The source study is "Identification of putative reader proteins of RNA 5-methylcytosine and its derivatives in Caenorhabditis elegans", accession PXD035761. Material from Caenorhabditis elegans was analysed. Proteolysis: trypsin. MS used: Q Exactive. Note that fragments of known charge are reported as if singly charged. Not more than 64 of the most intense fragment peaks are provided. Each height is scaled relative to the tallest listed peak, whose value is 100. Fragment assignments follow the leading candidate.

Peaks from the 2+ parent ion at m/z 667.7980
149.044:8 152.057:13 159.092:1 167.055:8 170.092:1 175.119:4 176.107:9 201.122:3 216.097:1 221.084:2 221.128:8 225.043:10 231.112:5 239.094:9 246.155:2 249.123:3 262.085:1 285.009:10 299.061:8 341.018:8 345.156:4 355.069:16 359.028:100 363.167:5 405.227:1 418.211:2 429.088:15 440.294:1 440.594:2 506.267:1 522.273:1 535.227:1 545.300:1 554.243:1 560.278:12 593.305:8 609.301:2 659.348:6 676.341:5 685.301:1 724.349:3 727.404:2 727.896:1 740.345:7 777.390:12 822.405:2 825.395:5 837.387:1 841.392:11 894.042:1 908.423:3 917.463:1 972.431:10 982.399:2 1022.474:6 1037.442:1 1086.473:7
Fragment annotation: 175.119: y1+; 405.227: y3+; 593.305: y5+; 740.345: y6+; 841.392: y7+; 972.431: y8+; 1086.473: y9+; 249.123: b2+; 363.167: b3+; 676.341: y6-CH4SO+; 777.390: y7-CH4SO+; 1022.474: y9-CH4SO+; 535.227: y9-NH3++; 231.112: b2-H2O+; 345.156: b3-H2O+; 221.128: a2+
Likeliest peptide: FTNMTM(+15.99)STMVR (likely) / FTNM(+15.99)TMSTMVR (unlikely)
The doubt is over which residue is modified.
Neutral mass: 1333.581 Da